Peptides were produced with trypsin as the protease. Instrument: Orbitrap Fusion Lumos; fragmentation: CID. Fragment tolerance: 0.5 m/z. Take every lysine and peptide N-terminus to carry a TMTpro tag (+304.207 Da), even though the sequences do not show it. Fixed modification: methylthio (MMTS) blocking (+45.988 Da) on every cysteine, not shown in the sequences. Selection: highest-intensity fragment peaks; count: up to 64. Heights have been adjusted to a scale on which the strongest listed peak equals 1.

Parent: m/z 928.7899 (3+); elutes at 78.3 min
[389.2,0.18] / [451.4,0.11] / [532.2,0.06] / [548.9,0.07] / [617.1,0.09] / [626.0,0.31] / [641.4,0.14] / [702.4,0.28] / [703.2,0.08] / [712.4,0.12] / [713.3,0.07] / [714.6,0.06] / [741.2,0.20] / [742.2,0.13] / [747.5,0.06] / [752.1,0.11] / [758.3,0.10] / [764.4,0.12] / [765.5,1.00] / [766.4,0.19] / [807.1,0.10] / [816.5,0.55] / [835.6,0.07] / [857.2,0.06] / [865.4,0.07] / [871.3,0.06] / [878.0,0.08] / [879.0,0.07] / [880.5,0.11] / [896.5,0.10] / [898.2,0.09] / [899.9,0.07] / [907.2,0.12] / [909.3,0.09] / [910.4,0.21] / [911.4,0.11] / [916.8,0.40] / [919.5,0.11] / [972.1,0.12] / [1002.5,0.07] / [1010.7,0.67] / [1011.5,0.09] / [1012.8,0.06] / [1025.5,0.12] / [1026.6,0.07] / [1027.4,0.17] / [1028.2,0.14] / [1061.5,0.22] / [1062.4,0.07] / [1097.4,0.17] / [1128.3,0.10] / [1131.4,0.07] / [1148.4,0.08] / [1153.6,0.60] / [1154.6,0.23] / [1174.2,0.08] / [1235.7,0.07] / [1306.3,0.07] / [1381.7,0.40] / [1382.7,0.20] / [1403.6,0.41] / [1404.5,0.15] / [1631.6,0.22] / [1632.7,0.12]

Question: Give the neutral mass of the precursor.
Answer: Subtract 1.00728 from the m/z and multiply the result by 3: 2783.348 Da.

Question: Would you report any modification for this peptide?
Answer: Yes, it has oxidation on M2.

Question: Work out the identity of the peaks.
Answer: 532.2 (y5), 752.1 (y7), 865.4 (y8), 1061.5 (y10), 1148.4 (y11), 1235.7 (y12), 1403.6 (y14), 702.4 (y14 2+), 1631.6 (y16), 816.5 (y16 2+), 880.5 (y17 2+), 1010.7 (y19 2+), 765.5 (b4), 1025.5 (b6), 1153.6 (b7), 626.0 (b8 2+), 1381.7 (b9), 871.3 (y17-H2O 2+), 747.5 (b4-H2O), 766.4 (b4 13C), 1026.6 (b6 13C), 1062.4 (y10 13C), 1154.6 (b7 13C), 1382.7 (b9 13C), 1404.5 (y14 13C), 1632.7 (y16 13C)

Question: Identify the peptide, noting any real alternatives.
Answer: VM(+15.99)TIPYQPMPASSPVICAGGQDR
Posterior probability: 99%
Other possibilities: none in contention

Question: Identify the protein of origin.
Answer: Poly(rC)-binding protein 1 (PCBP1, Q15365), residues 178 to 200.

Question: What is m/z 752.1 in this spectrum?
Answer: m/z 752.1 is identified as y7, representing the last 7 residues (CAGGQDR), charge 1+.